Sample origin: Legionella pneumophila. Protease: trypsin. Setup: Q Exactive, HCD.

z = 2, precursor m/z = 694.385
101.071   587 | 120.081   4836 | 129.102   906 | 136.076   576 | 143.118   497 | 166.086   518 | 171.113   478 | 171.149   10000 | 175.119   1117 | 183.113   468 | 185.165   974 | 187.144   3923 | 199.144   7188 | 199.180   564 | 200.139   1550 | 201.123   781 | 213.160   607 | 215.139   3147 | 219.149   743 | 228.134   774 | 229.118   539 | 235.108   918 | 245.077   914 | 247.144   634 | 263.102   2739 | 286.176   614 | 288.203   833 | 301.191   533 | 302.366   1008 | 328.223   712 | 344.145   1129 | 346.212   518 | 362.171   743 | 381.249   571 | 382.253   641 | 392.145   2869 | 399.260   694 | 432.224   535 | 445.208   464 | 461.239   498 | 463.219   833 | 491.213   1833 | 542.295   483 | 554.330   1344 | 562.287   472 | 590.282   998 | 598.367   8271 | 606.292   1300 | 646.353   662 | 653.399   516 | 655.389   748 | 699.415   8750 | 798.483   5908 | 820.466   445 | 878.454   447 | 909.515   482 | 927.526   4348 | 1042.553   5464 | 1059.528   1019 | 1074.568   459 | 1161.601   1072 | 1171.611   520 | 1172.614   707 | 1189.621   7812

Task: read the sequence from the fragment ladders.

Precursor (2+) at m/z 694.385: neutral mass 1386.755 Da.

y ladder, starting at 19.018 for water plus a proton, read from the C-terminus:
y1 175.119: +156.101 = R
y2 288.203: +113.084 = L/I
y? 598.367: +310.164 = a gap, not read here
y? 699.415: +101.048 = T
y? 798.483: +99.068 = V
y? 927.526: +129.043 = E
y? 1042.553: +115.027 = D
y? 1189.621: +147.068 = F
From: last y ion; to: whole peptide (MH+); difference: 198.14 = possibly V + V

For the b series, read from the N-terminus and start from a proton (1.007):
b2 199.144: +198.137 = possibly V + V
b3 346.212: +147.068 = F
b4 461.239: +115.027 = D
b5 590.282: +129.043 = E

So far the sequence reads (198.137 Da)FDEVT(310.164 Da)LR, with masses in place of the unread parts. Any L could be I.

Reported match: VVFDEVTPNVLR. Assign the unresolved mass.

198.137 = VV (calculated 198.137)
310.164 = PNV (calculated 310.164)
Whole peptide: calculated 1386.751 Da, measured 1386.755.

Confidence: almost certain, 99%
Peak assignments: 120.081 imm F, 171.149 a2, 175.119 y1, 183.113 int(VT-H2O), 185.165 int(VL-CO), 199.144 b2, 201.123 int(VT), 213.160 int(VL), 219.149 int(VF-CO), 229.118 int(EV), 235.108 int(FD-CO), 245.077 int(DE), 247.144 int(VF), 263.102 int(FD), 288.203 y2, 344.145 int(DEV), 346.212 b3, 362.171 int(VFD), 392.145 int(FDE), 461.239 b4, 491.213 int(VFDE), 562.287 a5, 590.282 b5, 598.367 y5, 699.415 y6, 798.483 y7, 909.515 y8-H2O, 927.526 y8, 1042.553 y9, 1171.611 y10-H2O, 1172.614 y10-H2O M+1, 1189.621 y10